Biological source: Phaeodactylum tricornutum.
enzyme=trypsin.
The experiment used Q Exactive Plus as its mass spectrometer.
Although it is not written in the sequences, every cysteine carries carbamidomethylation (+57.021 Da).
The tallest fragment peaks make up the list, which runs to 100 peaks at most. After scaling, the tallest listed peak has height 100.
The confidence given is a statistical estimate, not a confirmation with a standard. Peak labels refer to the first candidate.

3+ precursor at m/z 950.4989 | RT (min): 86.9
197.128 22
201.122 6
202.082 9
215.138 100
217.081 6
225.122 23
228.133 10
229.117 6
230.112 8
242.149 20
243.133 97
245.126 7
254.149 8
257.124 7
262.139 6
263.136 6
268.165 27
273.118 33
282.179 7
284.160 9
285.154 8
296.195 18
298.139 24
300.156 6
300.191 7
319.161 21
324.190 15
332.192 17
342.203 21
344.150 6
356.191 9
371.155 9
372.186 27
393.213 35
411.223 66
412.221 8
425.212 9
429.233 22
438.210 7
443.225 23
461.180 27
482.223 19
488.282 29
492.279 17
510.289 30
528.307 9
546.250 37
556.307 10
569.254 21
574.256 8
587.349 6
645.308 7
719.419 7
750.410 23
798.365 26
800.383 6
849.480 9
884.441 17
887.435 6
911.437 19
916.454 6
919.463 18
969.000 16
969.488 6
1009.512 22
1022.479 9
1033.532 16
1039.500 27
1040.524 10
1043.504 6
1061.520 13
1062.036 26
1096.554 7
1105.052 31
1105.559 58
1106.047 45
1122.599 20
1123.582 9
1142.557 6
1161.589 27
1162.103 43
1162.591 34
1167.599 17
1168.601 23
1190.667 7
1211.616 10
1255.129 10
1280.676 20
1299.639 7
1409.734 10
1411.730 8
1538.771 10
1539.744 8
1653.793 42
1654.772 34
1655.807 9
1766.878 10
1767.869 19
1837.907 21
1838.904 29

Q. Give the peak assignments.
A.
  262.139 y2 +DK
  319.161 y3 +G
  482.223 y4 +Y
  569.254 y5 +S
  798.365 y7 +TQ
  911.437 y8 +L
  1039.500 y9 +Q
  1167.599 y10 +K
  1280.676 y11 +L
  1409.734 y12 +E
  1538.771 y13 +E
  1653.793 y14 +D
  1766.878 y15 +I
  1837.907 y16 +A
  919.463 y16²⁺
  969.000 y17²⁺ +V
  1061.520 y20²⁺ +GGA
  1105.052 y21²⁺ +S
  1161.589 y22²⁺ +I
  243.133 b2 +EL
  342.203 b3 +V
  429.233 b4 +S
  528.307 b5 +V
  1022.479 y9-NH3
  1096.554 y21-NH3²⁺
  225.122 b2-H2O
  324.190 b3-H2O
  411.223 b4-H2O
  510.289 b5-H2O
  215.138 a2
  201.122 int IS
  202.082 int SGG
  228.133 int GAV
  229.117 int ID
  230.112 int TQ
  242.149 int QL
  273.118 int SGGA
  282.179 int LVS-H2O
  285.154 int GGAV
  300.156 int AID
  300.191 int LVS
  1105.559 y21²⁺ M+1
  1168.601 y10 M+1
  1767.869 y15 M+1
  1838.904 y16 M+1

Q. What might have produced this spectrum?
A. ELVSVISGGAVAIDEELKQLTQSYGDK 0.99

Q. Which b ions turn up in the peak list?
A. b2, b3, b4 and b5.

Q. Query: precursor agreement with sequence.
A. theoretical_mz=950.4975; error=+1.5 ppm.

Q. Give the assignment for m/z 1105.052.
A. m/z 1105.052, ion y21²⁺, the last 21 residues (SGGAVAIDEELKQLTQSYGDK), charge 2+.